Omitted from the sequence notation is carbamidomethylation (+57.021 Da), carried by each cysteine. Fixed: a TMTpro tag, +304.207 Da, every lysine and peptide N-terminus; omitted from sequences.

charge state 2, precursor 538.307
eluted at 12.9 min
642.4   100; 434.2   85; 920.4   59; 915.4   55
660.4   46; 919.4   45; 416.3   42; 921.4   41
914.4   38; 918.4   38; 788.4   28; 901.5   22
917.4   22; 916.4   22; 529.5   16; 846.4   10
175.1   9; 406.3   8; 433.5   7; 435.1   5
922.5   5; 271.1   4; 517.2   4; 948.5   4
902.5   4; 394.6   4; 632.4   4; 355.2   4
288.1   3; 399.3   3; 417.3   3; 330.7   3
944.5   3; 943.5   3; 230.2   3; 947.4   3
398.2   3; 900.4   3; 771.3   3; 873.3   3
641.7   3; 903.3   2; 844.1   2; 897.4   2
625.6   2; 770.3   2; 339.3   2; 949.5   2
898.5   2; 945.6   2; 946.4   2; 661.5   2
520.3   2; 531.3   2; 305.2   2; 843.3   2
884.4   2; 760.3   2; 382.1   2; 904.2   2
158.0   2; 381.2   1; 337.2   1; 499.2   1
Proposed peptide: EPEAGLR
Est. probability: 60%
Could also be: EPEALGR, probability 15%
The peaks leave doubt about the order of one residue pair.
Measured neutral mass: 1074.599 Da
Ions assigned under the best match:
175.1 → y(1)
271.1 → y(2)-17
288.1 → y(2)
399.3 → y(4)-17
406.3 → a(1)
416.3 → y(4)
417.3 → y(4) iso1
434.2 → b(1)
435.1 → b(1) iso1
529.5 → parent-18(2+)
531.3 → b(2)
632.4 → a(3)
642.4 → y(6)
660.4 → b(3)
661.5 → b(3) iso1
788.4 → b(5)
901.5 → b(6)
902.5 → b(6) iso1

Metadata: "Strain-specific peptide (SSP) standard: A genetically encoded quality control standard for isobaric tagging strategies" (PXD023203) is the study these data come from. Sample: Mus musculus. Sample conditions: material: liver; mixed channels: liver from 8 mouse strains (129S1/SvImJ, A/J, C57BL/6J, CAST/EiJ, NOD/ShiLtJ, NZO/HlLtJ, PWK/PhJ, WSB/EiJ). Protein digestion was performed with trypsin. Setup: Orbitrap Eclipse, CID. MS2 resolution: low (0.5 m/z tolerance).